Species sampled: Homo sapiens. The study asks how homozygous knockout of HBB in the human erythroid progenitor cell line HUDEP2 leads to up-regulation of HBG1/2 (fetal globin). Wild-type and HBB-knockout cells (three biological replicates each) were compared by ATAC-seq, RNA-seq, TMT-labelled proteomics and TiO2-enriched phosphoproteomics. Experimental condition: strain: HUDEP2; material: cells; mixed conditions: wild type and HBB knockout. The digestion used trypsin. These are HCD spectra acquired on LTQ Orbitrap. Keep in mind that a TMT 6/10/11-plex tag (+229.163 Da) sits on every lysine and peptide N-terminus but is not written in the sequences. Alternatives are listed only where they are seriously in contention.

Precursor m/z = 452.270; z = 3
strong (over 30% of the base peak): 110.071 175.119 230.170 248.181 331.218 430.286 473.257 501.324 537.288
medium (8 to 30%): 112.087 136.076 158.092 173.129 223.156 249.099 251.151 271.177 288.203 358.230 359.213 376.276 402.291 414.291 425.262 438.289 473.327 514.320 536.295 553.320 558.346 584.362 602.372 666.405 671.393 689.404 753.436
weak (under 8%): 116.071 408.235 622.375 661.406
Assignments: intact tag 230.170 | immonium H 110.071 | y1 175.119 | b2 430.286 | b3 501.324 | b1 331.218 | y4 553.320 | b4 602.372 | y3 425.262 | y2 288.203 | b4-H2O 584.362 | b5 689.404 | b5-H2O 671.393 | y1-NH3 158.092 | y5 666.405 | y6 753.436 | y4-NH3 536.295 | a3 473.327 | a2 402.291 | HL internal 251.151 | y2-NH3 271.177 | HL-CO internal 223.156 | immonium R-NH3 112.087 | y3-NH3 408.235 | a5 661.406
Possible sequences:
* TVATSLQHLR [99%]
Modifications: only the fixed ones
Elemental formula: C56[13C]4H104N17[15N]O17
Calculated mass: 1353.7931 Da
Share of listed intensity explained: 71%
Bonds covered: 9 of 9
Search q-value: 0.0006
Precursor neutral mass: 1353.788 Da